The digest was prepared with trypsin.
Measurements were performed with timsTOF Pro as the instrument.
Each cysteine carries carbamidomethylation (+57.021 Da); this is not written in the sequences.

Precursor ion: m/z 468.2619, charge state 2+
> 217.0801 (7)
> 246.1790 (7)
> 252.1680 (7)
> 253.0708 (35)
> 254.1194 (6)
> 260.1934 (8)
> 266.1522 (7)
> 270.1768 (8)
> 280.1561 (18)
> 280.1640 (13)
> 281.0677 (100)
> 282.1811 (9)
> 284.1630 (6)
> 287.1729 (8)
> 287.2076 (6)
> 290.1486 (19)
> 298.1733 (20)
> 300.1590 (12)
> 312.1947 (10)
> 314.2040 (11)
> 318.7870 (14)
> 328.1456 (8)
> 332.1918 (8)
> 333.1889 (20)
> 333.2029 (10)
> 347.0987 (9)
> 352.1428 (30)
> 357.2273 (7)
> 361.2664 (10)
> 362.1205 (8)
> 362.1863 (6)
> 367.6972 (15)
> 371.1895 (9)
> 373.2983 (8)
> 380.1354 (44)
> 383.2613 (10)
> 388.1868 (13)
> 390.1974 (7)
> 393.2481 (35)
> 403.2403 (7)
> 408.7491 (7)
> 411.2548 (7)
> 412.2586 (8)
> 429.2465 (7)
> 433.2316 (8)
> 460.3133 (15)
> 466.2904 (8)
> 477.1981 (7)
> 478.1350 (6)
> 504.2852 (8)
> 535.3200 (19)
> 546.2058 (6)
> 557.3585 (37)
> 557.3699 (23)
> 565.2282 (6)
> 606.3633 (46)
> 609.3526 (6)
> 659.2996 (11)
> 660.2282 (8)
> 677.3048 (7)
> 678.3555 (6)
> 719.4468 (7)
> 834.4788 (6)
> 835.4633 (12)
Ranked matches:
#1 TDLAAAFVK	0.90
Calculated monoisotopic mass: 934.5124 Da
Matched intensity: 15%
Bonds covered: 6 of 8
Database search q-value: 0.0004
Measured neutral mass: 934.509 Da
Order not fixed by the main ion series: V8-K9
Ions assigned: 217.0801 is b(2)+; 246.1790 is y(2)+; 393.2481 is y(3)+; 535.3200 is y(5)+; 606.3633 is y(6)+; 719.4468 is y(7)+; 834.4788 is y(8)+